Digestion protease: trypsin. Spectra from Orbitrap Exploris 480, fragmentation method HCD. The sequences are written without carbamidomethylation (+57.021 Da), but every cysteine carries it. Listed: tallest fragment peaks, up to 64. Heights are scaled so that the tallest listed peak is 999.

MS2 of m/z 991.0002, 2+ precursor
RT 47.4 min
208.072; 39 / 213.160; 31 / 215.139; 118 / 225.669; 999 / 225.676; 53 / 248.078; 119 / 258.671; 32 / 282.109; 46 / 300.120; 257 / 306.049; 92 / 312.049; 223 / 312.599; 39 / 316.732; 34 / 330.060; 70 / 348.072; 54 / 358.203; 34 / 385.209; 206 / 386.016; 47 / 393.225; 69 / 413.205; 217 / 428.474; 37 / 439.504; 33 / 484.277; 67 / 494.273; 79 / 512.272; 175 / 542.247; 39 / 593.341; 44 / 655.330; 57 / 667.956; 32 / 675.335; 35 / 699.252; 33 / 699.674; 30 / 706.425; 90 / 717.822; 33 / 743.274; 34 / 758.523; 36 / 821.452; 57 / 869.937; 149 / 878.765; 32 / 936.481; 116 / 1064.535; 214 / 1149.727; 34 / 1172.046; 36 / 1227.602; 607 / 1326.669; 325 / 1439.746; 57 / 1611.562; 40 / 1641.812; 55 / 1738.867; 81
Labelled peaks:
mz,ion
393.225,y3 +AFR
494.273,y4 +T
593.341,y5 +V
706.425,y6 +L
821.452,y7 +D
936.481,y8 +D
1064.535,y9 +Q
1227.602,y10 +Y
1326.669,y11 +V
1439.746,y12 +I
1641.812,y14 +SD
1738.867,y15 +P
869.937,y15++
542.247,b5
655.330,b6 +I
215.139,a2
282.109,int(PSD-H2O)
300.120,int(PSD)
413.205,int(IPSD)
512.272,int(PSDIV)
675.335,int(PSDIVY)
Assignment: EIPSDIVYQDDLVTAFR
Probability correct: 99%
PTMs: none
Elemental formula: C89H137N21O30
Error: +0.9 ppm
Bonds covered: 12 of 16
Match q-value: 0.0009
Stretches of unproven order: E1-I2, S4-D5, A15-R17